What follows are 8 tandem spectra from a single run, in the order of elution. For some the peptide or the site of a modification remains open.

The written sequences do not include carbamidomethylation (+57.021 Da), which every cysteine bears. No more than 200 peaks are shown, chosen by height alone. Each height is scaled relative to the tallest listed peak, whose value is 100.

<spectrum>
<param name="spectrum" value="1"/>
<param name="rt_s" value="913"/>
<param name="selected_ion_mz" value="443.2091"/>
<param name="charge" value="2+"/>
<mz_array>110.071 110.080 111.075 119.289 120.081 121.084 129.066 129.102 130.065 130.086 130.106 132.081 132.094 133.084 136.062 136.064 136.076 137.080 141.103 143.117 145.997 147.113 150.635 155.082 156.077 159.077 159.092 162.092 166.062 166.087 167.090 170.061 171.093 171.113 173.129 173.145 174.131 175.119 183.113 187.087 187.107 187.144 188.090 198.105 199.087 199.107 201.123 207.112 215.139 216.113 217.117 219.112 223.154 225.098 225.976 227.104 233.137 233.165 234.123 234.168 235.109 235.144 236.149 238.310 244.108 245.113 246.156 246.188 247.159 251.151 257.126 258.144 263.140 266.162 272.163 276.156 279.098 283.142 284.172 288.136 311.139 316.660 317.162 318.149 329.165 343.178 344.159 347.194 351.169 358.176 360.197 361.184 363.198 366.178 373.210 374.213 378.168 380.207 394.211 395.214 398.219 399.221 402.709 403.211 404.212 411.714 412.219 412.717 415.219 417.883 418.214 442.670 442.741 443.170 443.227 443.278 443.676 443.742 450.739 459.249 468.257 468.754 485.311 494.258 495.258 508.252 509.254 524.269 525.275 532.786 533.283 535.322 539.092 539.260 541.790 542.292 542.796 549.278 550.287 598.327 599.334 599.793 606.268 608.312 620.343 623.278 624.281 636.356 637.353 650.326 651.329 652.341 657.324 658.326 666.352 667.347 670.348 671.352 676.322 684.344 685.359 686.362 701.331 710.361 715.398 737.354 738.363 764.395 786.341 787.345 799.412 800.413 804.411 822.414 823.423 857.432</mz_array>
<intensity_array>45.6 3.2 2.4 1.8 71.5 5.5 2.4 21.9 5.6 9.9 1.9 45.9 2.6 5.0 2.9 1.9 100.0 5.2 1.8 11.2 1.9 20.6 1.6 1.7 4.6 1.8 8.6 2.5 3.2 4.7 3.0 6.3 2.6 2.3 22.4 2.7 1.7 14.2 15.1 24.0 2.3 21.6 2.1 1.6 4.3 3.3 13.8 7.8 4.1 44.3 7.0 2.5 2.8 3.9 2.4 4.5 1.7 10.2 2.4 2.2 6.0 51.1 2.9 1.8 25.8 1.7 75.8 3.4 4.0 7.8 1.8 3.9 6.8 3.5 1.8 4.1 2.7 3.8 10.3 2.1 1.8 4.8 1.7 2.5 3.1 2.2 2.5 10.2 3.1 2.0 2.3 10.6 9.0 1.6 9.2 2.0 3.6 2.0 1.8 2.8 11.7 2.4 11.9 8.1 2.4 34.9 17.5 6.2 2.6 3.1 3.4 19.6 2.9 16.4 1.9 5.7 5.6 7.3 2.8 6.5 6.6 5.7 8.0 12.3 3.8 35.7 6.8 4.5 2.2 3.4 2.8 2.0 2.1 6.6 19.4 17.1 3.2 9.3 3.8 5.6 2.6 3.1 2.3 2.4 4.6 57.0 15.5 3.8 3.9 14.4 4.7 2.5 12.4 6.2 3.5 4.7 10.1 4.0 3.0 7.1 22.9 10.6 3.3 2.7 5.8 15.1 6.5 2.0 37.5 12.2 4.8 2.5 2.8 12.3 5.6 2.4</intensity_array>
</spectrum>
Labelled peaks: none
First choice: no confident match
Measured neutral mass: 884.404 Da

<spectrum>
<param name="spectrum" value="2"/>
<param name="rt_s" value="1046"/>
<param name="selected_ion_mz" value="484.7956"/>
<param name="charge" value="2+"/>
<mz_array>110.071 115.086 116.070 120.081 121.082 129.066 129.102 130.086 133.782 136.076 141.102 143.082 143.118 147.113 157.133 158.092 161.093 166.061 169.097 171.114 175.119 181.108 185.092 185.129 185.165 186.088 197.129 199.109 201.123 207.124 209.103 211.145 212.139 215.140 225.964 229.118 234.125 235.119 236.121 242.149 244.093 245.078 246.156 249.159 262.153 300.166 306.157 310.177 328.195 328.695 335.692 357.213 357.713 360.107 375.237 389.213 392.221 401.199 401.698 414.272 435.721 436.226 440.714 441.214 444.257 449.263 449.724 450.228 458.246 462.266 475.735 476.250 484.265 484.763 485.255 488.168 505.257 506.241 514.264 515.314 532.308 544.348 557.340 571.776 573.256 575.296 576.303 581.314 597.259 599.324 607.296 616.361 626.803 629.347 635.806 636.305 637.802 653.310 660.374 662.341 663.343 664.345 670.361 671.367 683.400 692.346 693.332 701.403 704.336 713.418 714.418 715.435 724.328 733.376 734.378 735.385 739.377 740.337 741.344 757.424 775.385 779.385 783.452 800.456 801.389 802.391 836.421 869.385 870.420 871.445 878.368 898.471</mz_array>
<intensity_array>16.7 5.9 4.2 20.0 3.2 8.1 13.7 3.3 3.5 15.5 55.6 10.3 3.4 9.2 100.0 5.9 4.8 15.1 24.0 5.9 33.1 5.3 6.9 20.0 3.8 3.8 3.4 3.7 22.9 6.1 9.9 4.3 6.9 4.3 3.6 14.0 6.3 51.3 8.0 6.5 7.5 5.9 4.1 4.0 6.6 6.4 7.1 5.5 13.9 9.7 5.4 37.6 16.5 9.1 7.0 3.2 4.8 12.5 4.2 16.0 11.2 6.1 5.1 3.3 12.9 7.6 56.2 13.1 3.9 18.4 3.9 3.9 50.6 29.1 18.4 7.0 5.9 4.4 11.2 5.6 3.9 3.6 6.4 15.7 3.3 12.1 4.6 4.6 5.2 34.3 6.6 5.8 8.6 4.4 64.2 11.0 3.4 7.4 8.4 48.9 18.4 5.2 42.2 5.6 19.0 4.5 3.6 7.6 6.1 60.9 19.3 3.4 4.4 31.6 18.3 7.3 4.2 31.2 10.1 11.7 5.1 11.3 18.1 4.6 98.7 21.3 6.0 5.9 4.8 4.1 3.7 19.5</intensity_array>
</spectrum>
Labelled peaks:
115.086  a2
129.102  y1-H2O
130.086  y1-NH3
143.082  b2
147.113  y1
201.123  y2-NH3
249.159  y5-H2O 2+
357.213  y7 2+
357.713  y7 2+ iso1
414.272  y4
515.314  y5
616.361  y6
713.418  y7
714.418  y7 iso1
First choice: AAIPTTPVAK
Confidence: fair
Alternative assignments: nothing close
Measured neutral mass: 967.577 Da
Likely also present: AIGADEDLAHSSIR (3+, m/z 485.58): y1 175.119, b2 185.129, b3 242.149, y3 375.237, y4 462.266, y5 599.324, y6 670.361, y8 898.471

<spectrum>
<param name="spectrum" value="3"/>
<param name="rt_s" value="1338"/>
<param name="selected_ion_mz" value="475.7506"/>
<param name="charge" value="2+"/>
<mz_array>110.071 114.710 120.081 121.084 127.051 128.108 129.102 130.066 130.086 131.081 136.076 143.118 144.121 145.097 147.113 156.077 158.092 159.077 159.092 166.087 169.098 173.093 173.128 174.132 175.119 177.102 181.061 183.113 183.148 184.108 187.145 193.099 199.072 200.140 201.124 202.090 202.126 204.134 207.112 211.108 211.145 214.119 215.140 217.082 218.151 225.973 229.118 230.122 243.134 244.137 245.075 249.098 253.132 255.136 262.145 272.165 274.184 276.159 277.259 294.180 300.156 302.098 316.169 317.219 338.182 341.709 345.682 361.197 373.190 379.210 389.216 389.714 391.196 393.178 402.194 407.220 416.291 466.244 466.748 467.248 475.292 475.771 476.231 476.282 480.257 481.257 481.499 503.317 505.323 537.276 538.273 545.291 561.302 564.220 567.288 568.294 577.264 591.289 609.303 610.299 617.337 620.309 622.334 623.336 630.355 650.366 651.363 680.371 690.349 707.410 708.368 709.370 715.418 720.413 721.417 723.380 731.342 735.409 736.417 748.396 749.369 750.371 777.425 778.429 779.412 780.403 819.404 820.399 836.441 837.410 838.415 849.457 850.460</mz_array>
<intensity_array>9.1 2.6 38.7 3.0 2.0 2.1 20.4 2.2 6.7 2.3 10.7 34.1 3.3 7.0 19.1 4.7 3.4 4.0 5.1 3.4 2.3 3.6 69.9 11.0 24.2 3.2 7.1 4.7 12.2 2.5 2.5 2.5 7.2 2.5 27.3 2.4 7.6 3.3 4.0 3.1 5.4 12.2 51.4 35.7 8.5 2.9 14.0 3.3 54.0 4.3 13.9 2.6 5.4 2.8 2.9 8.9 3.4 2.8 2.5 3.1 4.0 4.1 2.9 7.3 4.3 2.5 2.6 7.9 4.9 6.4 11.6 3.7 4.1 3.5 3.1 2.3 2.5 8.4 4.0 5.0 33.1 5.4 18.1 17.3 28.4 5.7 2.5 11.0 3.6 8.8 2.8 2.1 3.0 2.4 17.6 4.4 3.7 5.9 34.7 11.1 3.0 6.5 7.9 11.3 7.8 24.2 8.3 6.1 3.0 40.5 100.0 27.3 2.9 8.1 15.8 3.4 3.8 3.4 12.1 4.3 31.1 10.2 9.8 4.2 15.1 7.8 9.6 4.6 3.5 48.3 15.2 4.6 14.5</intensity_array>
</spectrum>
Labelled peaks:
120.081  Imm-F
121.084  Imm-F iso1
158.092  y1-NH3
175.119  y1
215.140  a2
243.134  b2
244.137  b2 iso1
345.682  y6-H2O 2+
361.197  y3-H2O
379.210  y3
480.257  y4
481.257  y4 iso1
591.289  y5-H2O
609.303  y5
708.368  y6
709.370  y6 iso1
819.404  y7-H2O
837.410  y7
838.415  y7 iso1
First choice: IEVETGFR
Confidence: good
Alternative assignments: nothing close
Matched intensity: 33%
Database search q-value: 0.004
Measured neutral mass: 949.487 Da

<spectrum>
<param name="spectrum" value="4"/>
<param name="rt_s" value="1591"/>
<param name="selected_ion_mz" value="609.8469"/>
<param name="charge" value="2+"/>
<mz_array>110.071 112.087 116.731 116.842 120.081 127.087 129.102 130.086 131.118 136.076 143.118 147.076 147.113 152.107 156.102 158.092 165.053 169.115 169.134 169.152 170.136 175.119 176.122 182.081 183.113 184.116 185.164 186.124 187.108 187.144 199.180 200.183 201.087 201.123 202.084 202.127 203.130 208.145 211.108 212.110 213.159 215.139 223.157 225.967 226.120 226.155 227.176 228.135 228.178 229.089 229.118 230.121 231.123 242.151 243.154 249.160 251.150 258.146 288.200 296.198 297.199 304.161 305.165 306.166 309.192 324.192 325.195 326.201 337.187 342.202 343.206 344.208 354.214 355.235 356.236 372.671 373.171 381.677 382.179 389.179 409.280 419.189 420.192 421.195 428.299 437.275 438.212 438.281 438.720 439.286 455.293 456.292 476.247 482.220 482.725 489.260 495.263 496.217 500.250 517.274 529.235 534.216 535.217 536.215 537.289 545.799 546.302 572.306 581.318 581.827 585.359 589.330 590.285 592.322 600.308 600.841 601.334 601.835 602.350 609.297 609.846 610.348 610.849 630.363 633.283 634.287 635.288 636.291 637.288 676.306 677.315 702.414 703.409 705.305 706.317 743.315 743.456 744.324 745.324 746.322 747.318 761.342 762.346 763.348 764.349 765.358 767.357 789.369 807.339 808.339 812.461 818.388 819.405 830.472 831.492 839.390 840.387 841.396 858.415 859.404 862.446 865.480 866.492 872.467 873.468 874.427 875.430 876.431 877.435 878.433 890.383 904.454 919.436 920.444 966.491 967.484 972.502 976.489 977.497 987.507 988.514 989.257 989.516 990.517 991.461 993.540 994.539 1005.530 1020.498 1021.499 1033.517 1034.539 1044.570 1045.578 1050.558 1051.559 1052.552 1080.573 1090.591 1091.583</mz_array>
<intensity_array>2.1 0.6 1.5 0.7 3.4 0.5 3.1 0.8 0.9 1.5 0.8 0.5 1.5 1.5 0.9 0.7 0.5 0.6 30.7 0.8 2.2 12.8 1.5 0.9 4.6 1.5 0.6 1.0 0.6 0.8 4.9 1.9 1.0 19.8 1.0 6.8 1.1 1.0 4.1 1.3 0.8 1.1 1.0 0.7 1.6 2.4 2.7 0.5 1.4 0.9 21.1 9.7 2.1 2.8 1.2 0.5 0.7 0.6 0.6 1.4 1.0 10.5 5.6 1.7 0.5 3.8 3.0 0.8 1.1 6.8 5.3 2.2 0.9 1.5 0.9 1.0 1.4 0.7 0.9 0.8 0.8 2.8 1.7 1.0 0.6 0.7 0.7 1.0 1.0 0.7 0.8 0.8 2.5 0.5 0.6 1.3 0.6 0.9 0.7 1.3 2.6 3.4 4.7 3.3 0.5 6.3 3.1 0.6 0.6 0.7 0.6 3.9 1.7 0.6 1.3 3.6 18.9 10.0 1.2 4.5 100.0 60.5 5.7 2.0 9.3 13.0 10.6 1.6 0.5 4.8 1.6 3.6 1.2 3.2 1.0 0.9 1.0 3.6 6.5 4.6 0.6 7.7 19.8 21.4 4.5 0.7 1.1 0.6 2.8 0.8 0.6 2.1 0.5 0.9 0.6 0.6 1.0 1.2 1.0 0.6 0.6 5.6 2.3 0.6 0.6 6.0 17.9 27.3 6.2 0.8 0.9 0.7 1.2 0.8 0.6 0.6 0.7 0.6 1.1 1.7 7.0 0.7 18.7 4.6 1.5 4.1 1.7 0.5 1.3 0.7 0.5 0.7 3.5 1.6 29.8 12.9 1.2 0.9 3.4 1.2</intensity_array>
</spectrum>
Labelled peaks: none
First choice: unidentified
Measured neutral mass: 1217.679 Da
A peptide near this m/z would explain some peaks: EVLLQVDDER (2+, m/z 608.31): y1 175.119, b2 229.118, y2 304.161, b3 342.202, y3 419.189, y4 534.216, y5 633.283, y6 761.342, y7 874.427, y8 987.507

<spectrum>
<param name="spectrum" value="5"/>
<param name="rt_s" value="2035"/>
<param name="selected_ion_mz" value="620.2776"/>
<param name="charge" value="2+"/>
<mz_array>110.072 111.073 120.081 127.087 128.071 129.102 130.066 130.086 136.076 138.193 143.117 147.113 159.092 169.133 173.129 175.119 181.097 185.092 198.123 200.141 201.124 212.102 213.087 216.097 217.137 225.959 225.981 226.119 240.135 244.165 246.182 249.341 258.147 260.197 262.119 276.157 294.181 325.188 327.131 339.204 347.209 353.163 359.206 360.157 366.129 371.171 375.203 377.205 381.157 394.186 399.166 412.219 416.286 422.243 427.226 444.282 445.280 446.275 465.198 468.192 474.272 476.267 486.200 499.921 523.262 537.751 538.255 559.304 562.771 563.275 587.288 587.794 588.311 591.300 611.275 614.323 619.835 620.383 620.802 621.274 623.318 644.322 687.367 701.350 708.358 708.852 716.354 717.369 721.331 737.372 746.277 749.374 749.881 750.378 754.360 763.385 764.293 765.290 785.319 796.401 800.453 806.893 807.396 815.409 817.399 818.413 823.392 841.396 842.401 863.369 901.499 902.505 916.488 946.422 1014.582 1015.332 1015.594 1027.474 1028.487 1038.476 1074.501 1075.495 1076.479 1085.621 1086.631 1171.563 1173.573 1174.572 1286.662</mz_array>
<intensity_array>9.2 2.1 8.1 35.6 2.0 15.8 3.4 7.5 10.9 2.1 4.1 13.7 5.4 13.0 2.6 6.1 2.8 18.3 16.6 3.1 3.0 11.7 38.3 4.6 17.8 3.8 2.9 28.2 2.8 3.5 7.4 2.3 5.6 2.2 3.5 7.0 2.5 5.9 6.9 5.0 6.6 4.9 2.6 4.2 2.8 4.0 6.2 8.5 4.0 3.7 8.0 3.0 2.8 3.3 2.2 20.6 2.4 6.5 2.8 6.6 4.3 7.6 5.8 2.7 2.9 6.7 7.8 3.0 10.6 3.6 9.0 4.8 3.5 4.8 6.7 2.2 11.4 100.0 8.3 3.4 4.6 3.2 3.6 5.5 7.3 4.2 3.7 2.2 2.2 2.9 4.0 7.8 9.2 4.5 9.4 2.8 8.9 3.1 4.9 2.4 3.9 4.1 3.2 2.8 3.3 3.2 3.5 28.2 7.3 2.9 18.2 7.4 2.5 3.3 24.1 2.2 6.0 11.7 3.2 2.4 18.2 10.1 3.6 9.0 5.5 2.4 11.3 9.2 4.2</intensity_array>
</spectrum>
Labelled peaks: none
First choice: unidentified
Measured neutral mass: 1238.541 Da

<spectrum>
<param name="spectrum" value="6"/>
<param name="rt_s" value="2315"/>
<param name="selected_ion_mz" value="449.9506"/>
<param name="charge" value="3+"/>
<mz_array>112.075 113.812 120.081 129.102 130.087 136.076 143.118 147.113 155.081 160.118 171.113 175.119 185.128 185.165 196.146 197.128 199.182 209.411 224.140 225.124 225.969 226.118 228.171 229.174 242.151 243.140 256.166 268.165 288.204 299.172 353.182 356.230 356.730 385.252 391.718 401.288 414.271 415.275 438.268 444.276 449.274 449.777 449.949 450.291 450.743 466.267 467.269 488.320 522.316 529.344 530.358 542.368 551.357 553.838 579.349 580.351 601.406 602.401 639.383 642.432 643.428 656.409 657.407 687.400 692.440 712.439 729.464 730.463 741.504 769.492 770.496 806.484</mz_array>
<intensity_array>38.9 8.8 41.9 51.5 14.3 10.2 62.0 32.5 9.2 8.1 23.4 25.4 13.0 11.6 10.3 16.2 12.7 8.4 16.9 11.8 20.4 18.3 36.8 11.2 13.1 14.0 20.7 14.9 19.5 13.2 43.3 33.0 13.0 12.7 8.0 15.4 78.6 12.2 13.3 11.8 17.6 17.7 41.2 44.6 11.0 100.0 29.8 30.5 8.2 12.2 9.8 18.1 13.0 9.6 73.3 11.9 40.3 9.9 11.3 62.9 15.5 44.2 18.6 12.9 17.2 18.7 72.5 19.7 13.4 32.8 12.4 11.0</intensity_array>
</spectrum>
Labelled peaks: none
First choice: unidentified
Measured neutral mass: 1346.830 Da

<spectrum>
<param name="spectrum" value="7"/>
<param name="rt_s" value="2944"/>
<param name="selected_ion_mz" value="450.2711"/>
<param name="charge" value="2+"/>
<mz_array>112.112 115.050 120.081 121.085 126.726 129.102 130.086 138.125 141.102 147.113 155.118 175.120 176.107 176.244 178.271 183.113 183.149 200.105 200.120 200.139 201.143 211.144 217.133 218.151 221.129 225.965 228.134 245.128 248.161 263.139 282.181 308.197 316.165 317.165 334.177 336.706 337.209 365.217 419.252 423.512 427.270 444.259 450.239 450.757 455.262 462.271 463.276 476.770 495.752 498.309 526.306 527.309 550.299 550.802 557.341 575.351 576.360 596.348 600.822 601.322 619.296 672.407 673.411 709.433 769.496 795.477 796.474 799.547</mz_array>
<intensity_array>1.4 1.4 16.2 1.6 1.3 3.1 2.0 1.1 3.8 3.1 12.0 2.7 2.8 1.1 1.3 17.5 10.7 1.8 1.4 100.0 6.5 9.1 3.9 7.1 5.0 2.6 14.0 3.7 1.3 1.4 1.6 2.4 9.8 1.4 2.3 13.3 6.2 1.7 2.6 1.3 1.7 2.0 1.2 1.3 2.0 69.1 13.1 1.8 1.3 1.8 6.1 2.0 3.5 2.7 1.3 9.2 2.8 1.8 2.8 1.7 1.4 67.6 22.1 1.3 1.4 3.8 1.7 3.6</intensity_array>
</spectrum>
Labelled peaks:
120.081  Imm-F
121.085  Imm-F iso1
129.102  y1-H2O
130.086  y1-NH3
147.113  y1
183.149  int LP-CO
200.139  a2
201.143  a2 iso1
211.144  int LP
217.133  int PF-CO
218.151  y2
228.134  b2
245.128  int PF
308.197  int PLP
316.165  int PFA
317.165  int PFA iso1
336.706  y6 2+
337.209  y6 2+ iso1
365.217  y3
444.259  y4-H2O
455.262  int PLPF
462.271  y4
463.276  y4 iso1
526.306  int PLPFA
527.309  int PLPFA iso1
575.351  y5
576.360  y5 iso1
672.407  y6
673.411  y6 iso1
First choice: NLPLPFAK
Confidence: firm
Alternative assignments: nothing close
Matched intensity: 80%
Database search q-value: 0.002
Measured neutral mass: 898.528 Da

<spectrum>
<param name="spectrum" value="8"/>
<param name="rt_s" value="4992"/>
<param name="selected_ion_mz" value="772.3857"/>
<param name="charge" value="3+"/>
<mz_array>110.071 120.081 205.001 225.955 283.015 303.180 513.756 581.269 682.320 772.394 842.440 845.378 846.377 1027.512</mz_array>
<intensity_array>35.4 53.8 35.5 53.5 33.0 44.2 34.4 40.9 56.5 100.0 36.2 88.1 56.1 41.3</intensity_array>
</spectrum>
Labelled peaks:
303.180  y2
581.269  y4
682.320  y5
772.394  precursor 3+
842.440  b8
845.378  y6
846.377  y6 iso1
1027.512  b10-NH3
First choice: DPTNSTLLTTLAELYTYDQR
Confidence: good
Alternative assignments: nothing close
Matched intensity: 65%
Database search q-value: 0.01
Measured neutral mass: 2314.135 Da

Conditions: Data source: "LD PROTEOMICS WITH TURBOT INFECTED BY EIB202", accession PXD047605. In terms of species, the sample is from Scophthalmus maximus. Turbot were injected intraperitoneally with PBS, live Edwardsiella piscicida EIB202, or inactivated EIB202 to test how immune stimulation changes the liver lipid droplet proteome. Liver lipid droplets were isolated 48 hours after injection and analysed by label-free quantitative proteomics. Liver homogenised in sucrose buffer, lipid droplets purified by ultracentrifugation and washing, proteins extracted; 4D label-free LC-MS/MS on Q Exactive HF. Sample details: material: liver lipid droplets; time: 48 hours post-injection; treatment: PBS injection (control). Proteins were proteolysed with trypsin. The measurements used Q Exactive HF as the mass spectrometer and HCD for fragmentation.